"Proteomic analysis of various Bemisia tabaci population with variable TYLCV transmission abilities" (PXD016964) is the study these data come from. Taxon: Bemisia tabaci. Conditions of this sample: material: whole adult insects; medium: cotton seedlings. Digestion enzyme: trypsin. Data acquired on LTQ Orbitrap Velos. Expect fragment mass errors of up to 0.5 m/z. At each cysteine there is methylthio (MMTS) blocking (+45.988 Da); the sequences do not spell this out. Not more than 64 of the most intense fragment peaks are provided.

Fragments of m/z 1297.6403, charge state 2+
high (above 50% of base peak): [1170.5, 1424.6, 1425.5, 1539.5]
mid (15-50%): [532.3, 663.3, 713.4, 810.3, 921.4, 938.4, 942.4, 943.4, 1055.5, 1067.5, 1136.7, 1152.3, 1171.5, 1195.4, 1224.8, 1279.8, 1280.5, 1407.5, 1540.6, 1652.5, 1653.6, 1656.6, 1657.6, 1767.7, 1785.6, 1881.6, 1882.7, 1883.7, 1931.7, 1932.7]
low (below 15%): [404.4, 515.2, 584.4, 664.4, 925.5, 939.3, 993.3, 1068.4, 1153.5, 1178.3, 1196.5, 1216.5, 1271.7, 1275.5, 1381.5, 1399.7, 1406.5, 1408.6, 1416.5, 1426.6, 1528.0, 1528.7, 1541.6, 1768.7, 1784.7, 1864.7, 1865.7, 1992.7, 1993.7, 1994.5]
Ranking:
1) KIQTIENDLDQTQEQFMQVSAK | very strong
Modified residues: none | Molecular formula: C110H180N30O40S | Precursor mass error: -1.3 ppm | Cleavages seen: 13 of 21 | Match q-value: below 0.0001
Peak labels: 1170.5 is b10, 1424.6 is y12, 1425.5 is y12 13C, 1539.5 is y13, 1882.7 is y16 13C, 1171.5 is b10 13C, 1881.6 is y16, 1280.5 is b11-H2O, 1767.7 is y15, 1652.5 is y14, 942.4 is b8, 1656.6 is b14, 1067.5 is y9, 1540.6 is y13 13C, 1931.7 is b16, 1195.4 is y10, 1657.6 is b14 13C, 1152.3 is b10-H2O, 938.4 is y8, 713.4 is b6, 921.4 is y8-NH3, 810.3 is y7 or b7-NH3, 943.4 is b8 13C, 1055.5 is b9, 663.3 is y6, 1932.7 is b16 13C, 532.3 is y5, 1381.5 is b12-H2O, 939.3 is y8 13C, 1992.7 is y17-H2O, 1406.5 is y12-H2O, 1068.4 is y9 13C, 925.5 is b8-NH3, 1196.5 is y10 13C, 1865.7 is y16-NH3 13C, 1784.7 is b15, 1399.7 is b12, 584.4 is b5, 1178.3 is y10-NH3, 515.2 is y5-NH3, 1768.7 is y15 13C, 1864.7 is y16-NH3, 1993.7 is y17-H2O 13C, 404.4 is y4